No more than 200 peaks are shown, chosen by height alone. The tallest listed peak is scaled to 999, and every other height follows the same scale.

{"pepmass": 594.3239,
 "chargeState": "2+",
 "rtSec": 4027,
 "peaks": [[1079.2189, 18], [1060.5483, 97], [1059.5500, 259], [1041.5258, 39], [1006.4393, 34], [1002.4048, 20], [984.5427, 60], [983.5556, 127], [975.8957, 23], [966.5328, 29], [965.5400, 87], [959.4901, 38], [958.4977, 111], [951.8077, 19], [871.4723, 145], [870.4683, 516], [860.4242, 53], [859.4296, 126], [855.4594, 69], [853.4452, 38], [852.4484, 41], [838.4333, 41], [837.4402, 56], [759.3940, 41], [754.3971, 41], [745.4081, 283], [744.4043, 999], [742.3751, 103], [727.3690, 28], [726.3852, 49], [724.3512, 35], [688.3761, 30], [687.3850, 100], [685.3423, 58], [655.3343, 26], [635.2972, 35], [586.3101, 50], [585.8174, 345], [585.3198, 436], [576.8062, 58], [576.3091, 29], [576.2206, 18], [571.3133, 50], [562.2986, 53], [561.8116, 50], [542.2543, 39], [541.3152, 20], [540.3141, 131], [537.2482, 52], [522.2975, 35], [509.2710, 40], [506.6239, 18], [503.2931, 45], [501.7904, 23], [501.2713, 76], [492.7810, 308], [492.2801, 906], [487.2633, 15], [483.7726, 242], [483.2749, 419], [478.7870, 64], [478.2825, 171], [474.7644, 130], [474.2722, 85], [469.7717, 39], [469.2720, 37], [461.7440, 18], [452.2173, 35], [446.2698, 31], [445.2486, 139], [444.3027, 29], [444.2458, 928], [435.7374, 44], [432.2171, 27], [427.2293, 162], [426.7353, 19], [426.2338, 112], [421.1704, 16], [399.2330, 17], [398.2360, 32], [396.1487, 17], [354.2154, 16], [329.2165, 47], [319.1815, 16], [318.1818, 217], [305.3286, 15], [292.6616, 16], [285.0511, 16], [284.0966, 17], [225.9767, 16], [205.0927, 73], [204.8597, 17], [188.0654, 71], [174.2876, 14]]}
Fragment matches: 318.1818 -> y2; 446.2698 -> y3; 503.2931 -> y4; 687.3850 -> y6; 744.4043 -> y7; 859.4296 -> y8; 958.4977 -> y9; 1059.5500 -> y10; 329.2165 -> b3; 444.2458 -> b4; 501.2713 -> b5; 685.3423 -> b7; 742.3751 -> b8; 870.4683 -> b9; 435.7374 -> b9²⁺; 983.5556 -> b10; 492.2801 -> b10²⁺; 726.3852 -> y7-H2O; 727.3690 -> y7-NH3; 1041.5258 -> y10-H2O; 426.2338 -> b4-H2O; 852.4484 -> b9-H2O; 427.2293 -> b9-NH3²⁺; 965.5400 -> b10-H2O; 483.2749 -> b10-H2O²⁺; 585.3198 -> prec-H2O²⁺; 445.2486 -> b4+i; 483.7726 -> b10-H2O²⁺+i; 492.7810 -> b10²⁺+i; 585.8174 -> prec-H2O²⁺+i; 745.4081 -> y7+i; 853.4452 -> b9-H2O+i; 871.4723 -> b9+i; 1060.5483 -> y10+i
Putative peptide: KTVDGPSGKLW (99%)
Modified residues: none; Precursor mass error: -1.2 ppm; Bonds covered: 9 of 10; Protein: Glyceraldehyde-3-phosphate dehydrogenase (GAPDH, P04406); Measured neutral mass: 1186.633 Da; Residues the ladder does not order: P6-S7

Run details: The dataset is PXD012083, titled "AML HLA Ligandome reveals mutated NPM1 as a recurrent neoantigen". Sample organism: Homo sapiens. The peptides under study were measured in the absence of a protease digestion step. The experiment used CID for fragmentation.